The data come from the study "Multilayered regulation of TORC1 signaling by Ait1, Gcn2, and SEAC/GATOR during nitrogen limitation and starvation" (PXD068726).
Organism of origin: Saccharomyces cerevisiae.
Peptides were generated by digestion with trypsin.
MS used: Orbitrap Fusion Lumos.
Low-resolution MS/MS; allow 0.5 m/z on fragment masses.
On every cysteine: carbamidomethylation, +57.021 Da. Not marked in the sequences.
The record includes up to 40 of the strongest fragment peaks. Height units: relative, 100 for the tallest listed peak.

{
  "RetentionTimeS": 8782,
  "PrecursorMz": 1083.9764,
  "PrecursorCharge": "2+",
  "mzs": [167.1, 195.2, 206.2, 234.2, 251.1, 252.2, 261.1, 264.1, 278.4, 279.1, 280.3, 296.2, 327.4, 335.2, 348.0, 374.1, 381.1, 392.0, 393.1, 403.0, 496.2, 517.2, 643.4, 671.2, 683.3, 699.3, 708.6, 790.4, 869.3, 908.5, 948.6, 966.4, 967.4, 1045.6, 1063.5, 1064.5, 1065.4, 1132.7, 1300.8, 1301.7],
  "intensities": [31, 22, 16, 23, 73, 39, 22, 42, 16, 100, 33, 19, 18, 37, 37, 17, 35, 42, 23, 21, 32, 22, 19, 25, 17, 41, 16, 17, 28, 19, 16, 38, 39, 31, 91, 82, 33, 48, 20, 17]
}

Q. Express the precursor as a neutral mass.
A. It is 2165.938 Da, since (m/z − 1.00728) × 2 gives that value.

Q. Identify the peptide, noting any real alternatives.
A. MFLIS(+79.97)PPAS(+79.97)PPPEFDFSK (99%)

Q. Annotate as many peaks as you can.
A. 234.2 is y2 | 251.1 is a2 | 261.1 is b2-H2O | 279.1 is b2 | 374.1 is b3-H2O | 381.1 is y3 | 392.0 is b3 | 496.2 is y4 | 643.4 is y5 | 671.2 is b6-H3PO4 | 699.3 is y13-H3PO4++ | 869.3 is y7 | 966.4 is y8 | 1063.5 is y9

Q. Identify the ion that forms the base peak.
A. Assignment for m/z 279.1: b2, i.e. the first 2 residues (MF), charge 1+.

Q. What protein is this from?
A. Calcipressin-like protein (RCN1, P36054), residues 109 to 126.

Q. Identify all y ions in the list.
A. y2, y3, y4, y5, y7, y8 and y9.